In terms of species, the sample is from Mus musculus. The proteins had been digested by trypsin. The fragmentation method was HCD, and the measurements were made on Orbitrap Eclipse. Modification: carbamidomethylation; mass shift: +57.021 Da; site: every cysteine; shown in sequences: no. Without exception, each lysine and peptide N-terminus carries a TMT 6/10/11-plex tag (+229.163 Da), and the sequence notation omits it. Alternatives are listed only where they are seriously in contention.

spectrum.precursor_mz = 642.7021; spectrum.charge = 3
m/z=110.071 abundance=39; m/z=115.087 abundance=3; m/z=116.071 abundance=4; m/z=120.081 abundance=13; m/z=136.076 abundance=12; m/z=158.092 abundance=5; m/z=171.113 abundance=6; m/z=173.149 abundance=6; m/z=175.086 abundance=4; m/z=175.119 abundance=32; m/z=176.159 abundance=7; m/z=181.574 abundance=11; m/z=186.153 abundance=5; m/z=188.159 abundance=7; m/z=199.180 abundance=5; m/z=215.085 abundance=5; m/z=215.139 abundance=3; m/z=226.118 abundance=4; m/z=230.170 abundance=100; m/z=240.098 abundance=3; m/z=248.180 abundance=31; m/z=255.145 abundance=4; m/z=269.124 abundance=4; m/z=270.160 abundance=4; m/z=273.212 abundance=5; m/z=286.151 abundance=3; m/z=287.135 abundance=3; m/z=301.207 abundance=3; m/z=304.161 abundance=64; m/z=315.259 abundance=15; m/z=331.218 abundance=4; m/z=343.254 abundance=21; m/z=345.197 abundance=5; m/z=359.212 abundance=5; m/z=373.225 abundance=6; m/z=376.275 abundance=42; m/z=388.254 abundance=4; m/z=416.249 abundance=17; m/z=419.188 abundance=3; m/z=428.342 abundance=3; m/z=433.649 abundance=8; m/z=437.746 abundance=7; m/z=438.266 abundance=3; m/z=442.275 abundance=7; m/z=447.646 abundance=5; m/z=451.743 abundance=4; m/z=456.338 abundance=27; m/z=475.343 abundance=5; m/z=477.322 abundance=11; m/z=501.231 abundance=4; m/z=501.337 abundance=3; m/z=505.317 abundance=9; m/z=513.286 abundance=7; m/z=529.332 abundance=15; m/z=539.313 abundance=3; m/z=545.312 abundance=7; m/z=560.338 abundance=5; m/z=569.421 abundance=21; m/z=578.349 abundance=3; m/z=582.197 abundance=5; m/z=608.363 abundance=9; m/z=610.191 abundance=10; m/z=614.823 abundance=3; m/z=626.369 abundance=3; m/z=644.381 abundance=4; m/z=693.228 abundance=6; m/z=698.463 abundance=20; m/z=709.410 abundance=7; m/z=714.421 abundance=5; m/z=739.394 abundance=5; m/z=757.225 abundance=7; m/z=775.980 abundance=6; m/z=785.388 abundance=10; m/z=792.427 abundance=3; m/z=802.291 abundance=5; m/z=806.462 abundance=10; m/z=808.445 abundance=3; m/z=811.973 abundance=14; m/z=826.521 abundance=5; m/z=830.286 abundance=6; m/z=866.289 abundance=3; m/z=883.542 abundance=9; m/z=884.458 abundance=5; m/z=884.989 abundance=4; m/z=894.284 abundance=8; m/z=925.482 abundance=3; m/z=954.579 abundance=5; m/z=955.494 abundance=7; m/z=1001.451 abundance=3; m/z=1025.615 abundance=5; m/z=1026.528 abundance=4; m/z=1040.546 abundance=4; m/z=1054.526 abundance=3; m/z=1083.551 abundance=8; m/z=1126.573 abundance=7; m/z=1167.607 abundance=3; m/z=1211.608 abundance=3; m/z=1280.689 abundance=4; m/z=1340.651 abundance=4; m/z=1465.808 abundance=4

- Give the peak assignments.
  158.092: y1-NH3+
175.119: y1+
230.170: whole tag
286.151: y2-H2O+
287.135: y2-NH3+
304.161: y2+
315.259: a1+
343.254: b1+
419.188: y3+
428.342: a2+
456.338: b2+
569.421: b3+
614.823: y11++
698.463: b4+
785.388: y6-NH3+
792.427: y14++
811.973: b13++
826.521: b5+
883.542: b6+
884.458: y7-NH3+
954.579: b7+
955.494: y8-NH3+
1025.615: b8+
1026.528: y9-NH3+
1083.551: y10-NH3+
1211.608: y11-NH3+
1340.651: y12-NH3+

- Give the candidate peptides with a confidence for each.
  LLLEQGAAVNLRDER
How sure: 99%
Other contenders: nothing close